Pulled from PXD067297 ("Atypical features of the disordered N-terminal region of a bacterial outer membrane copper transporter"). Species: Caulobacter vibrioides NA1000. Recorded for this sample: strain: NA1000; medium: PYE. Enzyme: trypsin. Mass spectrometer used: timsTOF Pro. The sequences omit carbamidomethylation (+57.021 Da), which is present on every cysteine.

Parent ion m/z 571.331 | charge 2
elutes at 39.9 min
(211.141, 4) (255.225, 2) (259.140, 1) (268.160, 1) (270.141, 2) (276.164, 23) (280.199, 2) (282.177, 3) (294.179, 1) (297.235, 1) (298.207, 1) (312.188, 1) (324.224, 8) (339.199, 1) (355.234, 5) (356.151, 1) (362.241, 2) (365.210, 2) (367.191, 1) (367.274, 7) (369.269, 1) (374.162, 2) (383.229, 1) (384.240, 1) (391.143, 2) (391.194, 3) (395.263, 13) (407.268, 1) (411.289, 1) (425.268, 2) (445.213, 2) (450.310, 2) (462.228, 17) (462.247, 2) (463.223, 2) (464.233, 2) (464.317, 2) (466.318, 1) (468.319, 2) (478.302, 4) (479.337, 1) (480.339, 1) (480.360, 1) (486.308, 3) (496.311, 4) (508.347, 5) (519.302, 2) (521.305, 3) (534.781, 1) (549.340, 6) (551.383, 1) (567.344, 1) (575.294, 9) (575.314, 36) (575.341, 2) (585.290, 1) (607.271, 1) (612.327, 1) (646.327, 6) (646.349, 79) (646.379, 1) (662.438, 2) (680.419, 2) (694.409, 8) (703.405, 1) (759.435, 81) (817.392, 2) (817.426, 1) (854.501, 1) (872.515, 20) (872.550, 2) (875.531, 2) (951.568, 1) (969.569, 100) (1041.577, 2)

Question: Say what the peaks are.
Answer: 259.14 (y2-NH3) | 270.14 (b3) | 276.16 (y2) | 324.22 (internal PLL) | 355.23 (a4) | 374.16 (y3-NH3) | 383.23 (b4) | 391.19 (y3) | 395.26 (internal APLL) | 462.23 (y4) | 468.32 (a5) | 478.30 (b5-H2O) | 496.31 (b5) | 508.35 (internal PLLAI) | 549.34 (b6-H2O) | 567.34 (b6) | 575.31 (y5) | 646.35 (y6) | 759.44 (y7) | 854.50 (y8-H2O) | 872.52 (y8) | 951.57 (y9-H2O) | 969.57 (y9)

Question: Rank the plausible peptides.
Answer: TAPLLAIADTR (99%)

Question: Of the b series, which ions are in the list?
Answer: b3, b4, b5 and b6.

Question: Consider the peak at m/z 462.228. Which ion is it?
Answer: The peak at m/z 462.228 is the ion y4, which here means the last 4 residues (ADTR), charge 1+.